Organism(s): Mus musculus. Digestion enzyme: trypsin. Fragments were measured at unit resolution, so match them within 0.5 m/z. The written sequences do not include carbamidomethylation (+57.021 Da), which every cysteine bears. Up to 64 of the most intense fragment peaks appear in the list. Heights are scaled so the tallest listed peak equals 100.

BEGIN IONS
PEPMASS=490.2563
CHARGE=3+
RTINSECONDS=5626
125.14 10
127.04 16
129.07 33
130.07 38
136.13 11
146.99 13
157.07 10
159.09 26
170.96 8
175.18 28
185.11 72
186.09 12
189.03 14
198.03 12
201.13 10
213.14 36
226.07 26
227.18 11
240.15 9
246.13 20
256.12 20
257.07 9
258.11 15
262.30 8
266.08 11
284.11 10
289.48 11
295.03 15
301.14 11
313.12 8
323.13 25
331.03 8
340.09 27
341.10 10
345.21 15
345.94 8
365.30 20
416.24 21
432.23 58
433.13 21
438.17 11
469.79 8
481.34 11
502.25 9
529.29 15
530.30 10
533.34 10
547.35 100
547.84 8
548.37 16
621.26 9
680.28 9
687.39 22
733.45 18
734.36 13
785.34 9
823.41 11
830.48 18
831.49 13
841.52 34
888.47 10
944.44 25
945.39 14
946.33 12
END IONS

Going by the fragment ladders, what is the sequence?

The precursor ion at m/z 490.2563 carries charge 3+, so its neutral mass is 1467.747 Da.

y ladder, starting at 19.018 for water plus a proton, read from the C-terminus:
y1 175.18: +156.16 = R
y2 246.13: +70.95 = A
y3 345.21: +99.08 = V
y4 432.23: +87.02 = S
y5 547.35: +115.12 = D
y6 733.45: +186.10 = W
y7 830.48: +97.03 = P
y ion 944.44: +113.96 = a gap consistent with N, or G + G
The gap from the last y ion to the whole peptide (MH+) is 524.31, which corresponds to a stretch of undetermined residues

What the steps support is {524.31}{113.96}PWDSVAR; they leave the rest open.

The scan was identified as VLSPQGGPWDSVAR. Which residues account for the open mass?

Gap 524.31 -> VLSPQ (524.296)
Gap 113.96 -> GG (114.043)
Total: 1467.747 Da calculated, 1467.747 Da from the precursor.

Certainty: 99%
Peak assignments:
175.18 y1
246.13 y2
345.21 y3
432.23 y4
547.35 y5
733.45 y6
830.48 y7
944.44 y9
213.14 b2
157.07 y1-H2O
529.29 y5-H2O
185.11 a2
159.09 W immonium
433.13 y4 M+1
945.39 y9 M+1